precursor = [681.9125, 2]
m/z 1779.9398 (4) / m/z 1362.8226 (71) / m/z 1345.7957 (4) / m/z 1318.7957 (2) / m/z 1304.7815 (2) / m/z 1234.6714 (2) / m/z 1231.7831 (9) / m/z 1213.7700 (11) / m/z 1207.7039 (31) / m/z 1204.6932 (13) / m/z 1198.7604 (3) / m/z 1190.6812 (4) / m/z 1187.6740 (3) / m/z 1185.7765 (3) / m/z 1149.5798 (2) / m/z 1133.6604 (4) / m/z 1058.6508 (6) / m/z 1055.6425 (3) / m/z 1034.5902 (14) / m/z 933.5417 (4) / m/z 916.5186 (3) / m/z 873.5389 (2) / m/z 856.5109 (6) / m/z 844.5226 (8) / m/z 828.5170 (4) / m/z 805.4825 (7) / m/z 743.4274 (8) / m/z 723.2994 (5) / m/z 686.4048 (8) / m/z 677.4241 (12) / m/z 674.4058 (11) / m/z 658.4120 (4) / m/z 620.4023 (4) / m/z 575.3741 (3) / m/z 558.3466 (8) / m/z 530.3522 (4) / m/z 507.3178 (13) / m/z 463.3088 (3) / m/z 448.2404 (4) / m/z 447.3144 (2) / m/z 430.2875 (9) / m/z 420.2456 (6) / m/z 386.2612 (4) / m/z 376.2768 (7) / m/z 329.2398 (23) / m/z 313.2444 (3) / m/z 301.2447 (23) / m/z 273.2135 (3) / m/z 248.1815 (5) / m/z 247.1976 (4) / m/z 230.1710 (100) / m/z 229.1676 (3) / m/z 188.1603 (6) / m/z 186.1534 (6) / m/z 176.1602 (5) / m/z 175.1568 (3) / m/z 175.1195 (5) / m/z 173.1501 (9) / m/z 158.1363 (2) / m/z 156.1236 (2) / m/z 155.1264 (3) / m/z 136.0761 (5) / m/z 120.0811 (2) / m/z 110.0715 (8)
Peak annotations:
507.3178,y2 +K[TMT6plex]M
620.4023,y3 +L
677.4241,y4 +G
805.4825,y5 +Q
933.5417,y6 +Q
1034.5902,y7 +T
329.2398,b1 +[TMT6plex]-V
430.2875,b2 +T
558.3466,b3 +Q
686.4048,b4 +Q
743.4274,b5 +G
856.5109,b6 +L
1213.7700,b7 +K[TMT6plex]
916.5186,y6-NH3
301.2447,a1
530.3522,a3
658.4120,a4
828.5170,a6
1185.7765,a7
1362.8226,precursor
230.1710,cleaved tag
Candidates, best first:
#1 [TMT6plex]-VTQQGLK[TMT6plex]M (prob. 0.99)
Modified residues: a TMT 6/10/11-plex tag on the N-terminus and a TMT 6/10/11-plex tag on K7 | Formula: C54[13C]8H109N13[15N]2O16S | Intensity explained: 61% | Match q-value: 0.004 | Protein match: Fatty acid synthase (FASN, P49327) | Location: 1152-1159 | Species: Homo sapiens | Neutral mass: 1361.810 Da

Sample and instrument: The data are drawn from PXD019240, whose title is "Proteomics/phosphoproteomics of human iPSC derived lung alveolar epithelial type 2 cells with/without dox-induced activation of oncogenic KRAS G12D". The sample derives from Homo sapiens. Sample details: strain: iPSC line with NKX2-1 GFP and SFTPC tdTomato reporters; material: iPSC-derived alveolar epithelial type 2 cells; genotype: doxycycline-inducible KRAS G12D in AAVS1; extract: whole proteome; tmt mix: doxycycline vs vehicle. Protease for the digest: trypsin. Spectra were acquired on Q Exactive HF-X. Processing: isotope clusters collapsed and converted to charge 1; other peaks left as measured.